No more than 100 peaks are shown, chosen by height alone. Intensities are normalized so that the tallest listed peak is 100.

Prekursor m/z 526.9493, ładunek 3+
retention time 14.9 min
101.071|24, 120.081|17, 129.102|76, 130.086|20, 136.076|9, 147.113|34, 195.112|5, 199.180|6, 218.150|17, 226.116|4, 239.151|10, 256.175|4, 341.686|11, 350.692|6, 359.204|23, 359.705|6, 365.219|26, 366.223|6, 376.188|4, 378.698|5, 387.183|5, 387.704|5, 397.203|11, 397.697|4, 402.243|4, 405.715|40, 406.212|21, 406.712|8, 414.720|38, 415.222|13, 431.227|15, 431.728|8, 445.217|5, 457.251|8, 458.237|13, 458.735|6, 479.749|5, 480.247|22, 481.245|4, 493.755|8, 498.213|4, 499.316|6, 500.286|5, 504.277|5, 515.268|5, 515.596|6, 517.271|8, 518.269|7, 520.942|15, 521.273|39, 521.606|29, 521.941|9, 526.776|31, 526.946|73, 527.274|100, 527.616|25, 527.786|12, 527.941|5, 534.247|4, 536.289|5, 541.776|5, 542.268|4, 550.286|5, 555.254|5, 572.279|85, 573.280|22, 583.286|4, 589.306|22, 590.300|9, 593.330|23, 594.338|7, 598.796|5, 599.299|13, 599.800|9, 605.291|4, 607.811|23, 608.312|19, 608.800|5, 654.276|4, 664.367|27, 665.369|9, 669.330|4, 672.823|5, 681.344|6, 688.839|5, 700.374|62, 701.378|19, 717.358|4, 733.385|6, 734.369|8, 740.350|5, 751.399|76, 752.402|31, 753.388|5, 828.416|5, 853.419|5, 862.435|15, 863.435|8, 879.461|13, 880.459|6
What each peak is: 147.113 is y1 +K, 218.150 is y2 +A, 365.219 is y3 +F, 480.247 is y4 +D, 593.330 is y5 +L, 664.367 is y6 +A, 751.399 is y7 +S, 879.461 is y8 +Q, 504.277 is y9++ +K, 256.175 is b2 +VR, 457.251 is b4 +NS, 572.279 is b5 +D, 700.374 is b6 +K, 350.692 is b6++, 414.720 is b7++ +Q, 458.237 is b8++ +S, 493.755 is b9++ +A, 607.811 is b11++ +LD, 681.344 is b12++ +F, 129.102 is y1-H2O, 130.086 is y1-NH3, 733.385 is y7-H2O, 734.369 is y7-NH3, 862.435 is y8-NH3, 431.227 is y8-H2O++, 239.151 is b2-NH3, 120.081 is b2-NH3++, 555.254 is b5-NH3, 341.686 is b6-H2O++, 405.715 is b7-H2O++, 599.299 is b11-NH3++, 520.942 is precursor-H2O+++, 521.273 is precursor-NH3+++, 526.946 is precursor+++, 376.188 is int(LDF), 101.071 is Q immonium, 366.223 is y3 iso1, 415.222 is b7++ iso1, 431.728 is y8-H2O++ iso1, 458.735 is b8++ iso1, 521.606 is precursor-NH3+++ iso1, 521.941 is precursor-NH3+++ iso2, 573.280 is b5 iso1, 594.338 is y5 iso1, 599.800 is b11-NH3++ iso1, 608.312 is b11++ iso1, 665.369 is y6 iso1, 701.378 is b6 iso1, 752.402 is y7 iso1, 863.435 is y8-NH3 iso1, 880.459 is y8 iso1
Suggested sequence: VRNSDKQSALDFAK [0.99]
Calculated monoisotopic mass: 1577.8162 Da | Error: +6.3 ppm | Matched intensity: 70% | Bond coverage: 11 of 13 | Protein: Uncharacterized protein (Celly_1040, F0RER4) | Protein's organism: Cellulophaga lytica

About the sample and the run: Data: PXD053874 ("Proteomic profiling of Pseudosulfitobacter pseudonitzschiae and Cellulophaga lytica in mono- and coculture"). Species in the dataset: Cellulophaga lytica and Pseudosulfitobacter pseudonitzschiae. The study examines how coculture on agar affects the proteomes of the marine bacteria Pseudosulfitobacter pseudonitzschiae SW and Cellulophaga lytica PlyA2, which interact through microbial hitchhiking. Monocultures of each strain and cocultures were grown on rich marine agar, with four biological replicate plates per condition, and analysed by label-free shotgun proteomics. Conditions of this sample: material: cells from agar colonies; medium: RMAR agar (1.2% agar). Protease for the digest: trypsin. Note that the data were acquired on Orbitrap Exploris 480 with HCD fragmentation.